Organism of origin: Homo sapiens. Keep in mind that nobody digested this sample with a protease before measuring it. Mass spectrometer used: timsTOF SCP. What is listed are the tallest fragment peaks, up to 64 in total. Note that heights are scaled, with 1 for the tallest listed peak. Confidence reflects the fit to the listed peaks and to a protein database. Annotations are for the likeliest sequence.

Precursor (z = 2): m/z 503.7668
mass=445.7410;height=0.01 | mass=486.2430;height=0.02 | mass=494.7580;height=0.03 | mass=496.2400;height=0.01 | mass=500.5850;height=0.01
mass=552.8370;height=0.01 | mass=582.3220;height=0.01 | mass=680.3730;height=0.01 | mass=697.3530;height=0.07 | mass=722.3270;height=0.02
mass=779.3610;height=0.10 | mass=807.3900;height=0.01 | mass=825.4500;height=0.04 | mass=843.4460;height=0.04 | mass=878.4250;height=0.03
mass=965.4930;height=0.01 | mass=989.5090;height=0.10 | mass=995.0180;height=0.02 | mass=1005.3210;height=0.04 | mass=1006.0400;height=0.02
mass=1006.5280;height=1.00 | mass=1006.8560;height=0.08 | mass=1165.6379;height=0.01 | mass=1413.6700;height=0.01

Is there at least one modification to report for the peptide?
None to report.

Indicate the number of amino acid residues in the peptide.
9 residues long.

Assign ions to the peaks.
494.76 parent-H2O 2+; 496.24 y4; 582.32 b6; 697.35 b7; 722.33 y6; 779.36 y7; 825.45 b8; 878.43 y8; 1006.53 parent

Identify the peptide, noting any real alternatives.
KVGPEADKY
Posterior probability: 99%

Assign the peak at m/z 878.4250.
m/z 878.4250 represents y8, namely the last 8 residues (VGPEADKY), charge 1+.